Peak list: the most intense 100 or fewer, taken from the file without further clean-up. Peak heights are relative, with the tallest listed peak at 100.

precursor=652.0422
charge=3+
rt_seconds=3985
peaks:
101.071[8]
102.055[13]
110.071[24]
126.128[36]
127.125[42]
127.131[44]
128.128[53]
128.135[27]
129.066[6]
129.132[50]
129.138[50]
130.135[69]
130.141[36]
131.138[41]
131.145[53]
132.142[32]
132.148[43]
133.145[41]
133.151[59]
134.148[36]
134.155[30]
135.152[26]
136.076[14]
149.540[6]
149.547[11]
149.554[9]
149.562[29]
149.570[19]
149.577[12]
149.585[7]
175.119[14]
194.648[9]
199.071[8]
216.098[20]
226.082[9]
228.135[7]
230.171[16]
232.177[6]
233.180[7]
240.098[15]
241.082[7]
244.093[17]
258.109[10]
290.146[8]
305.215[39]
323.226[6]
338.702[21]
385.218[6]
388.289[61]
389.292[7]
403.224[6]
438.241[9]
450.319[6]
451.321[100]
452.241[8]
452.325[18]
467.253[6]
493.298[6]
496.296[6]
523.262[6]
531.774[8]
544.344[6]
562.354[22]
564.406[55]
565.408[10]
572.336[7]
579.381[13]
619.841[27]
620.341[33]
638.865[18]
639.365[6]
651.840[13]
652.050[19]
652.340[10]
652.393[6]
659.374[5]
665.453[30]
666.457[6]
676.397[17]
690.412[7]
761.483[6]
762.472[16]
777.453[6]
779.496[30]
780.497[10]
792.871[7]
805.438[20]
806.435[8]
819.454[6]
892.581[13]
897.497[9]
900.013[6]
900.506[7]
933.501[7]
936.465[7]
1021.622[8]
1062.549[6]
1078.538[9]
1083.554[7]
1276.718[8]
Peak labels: y1 +K(+304.21) 451.32, y2 +L 564.41, y3 +T 665.45, y4 +N 779.50, y5 +L 892.58, y6 +E 1021.62, b2 +NE 244.09, b3 +K(+304.21) 676.40, b3++ 338.70, b4 +E 805.44, b4++ 403.22, b5 +Q 933.50, b5++ 467.25, b6 +E 1062.55, b6++ 531.77, y4-H2O 761.48, y4-NH3 762.47, b2-H2O 226.08, b3-NH3 659.37, b6-NH3++ 523.26, a2 216.10, internal K(+304.21)EQ 690.41, internal EK(+304.21)EQ 819.45, imm(Q) 101.07, imm(E) 102.06, intact tag 305.22, tag reporter 126.13, tag reporter 127.13, tag reporter 127.13, tag reporter 128.13, tag reporter 128.14, tag reporter 129.13, tag reporter 129.14, tag reporter 130.14, tag reporter 130.14, tag reporter 131.14, tag reporter 131.15, tag reporter 132.14, tag reporter 132.15, tag reporter 133.15, tag reporter 133.15, tag reporter 134.15, tag reporter 134.16, tag reporter 135.15, y1 isotope 452.33, y2 isotope 565.41, y3 isotope 666.46, y4 isotope 780.50, b4 isotope 806.44
Proposed sequence: NEK(+304.21)EQELNTLK(+304.21)
How sure: 99%
Alternatives: none in contention
Molecular formula: C72[13C]14H146N18[15N]4O28; Calculated mass: 1953.1028 Da; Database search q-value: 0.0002; From protein: DNA topoisomerase 2-alpha (Top2a, Q01320); Protein positions: 1146-1156; Organism: Mus musculus; Precursor neutral mass: 1953.105 Da

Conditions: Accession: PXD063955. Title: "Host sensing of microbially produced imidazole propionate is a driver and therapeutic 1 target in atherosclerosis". The sample analysed here came from Mus musculus. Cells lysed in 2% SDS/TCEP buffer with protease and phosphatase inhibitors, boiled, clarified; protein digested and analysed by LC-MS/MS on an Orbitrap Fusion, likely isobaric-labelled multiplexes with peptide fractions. Proteins were proteolysed with trypsin. Spectra were acquired by HCD fragmentation; the instrument was Orbitrap Fusion.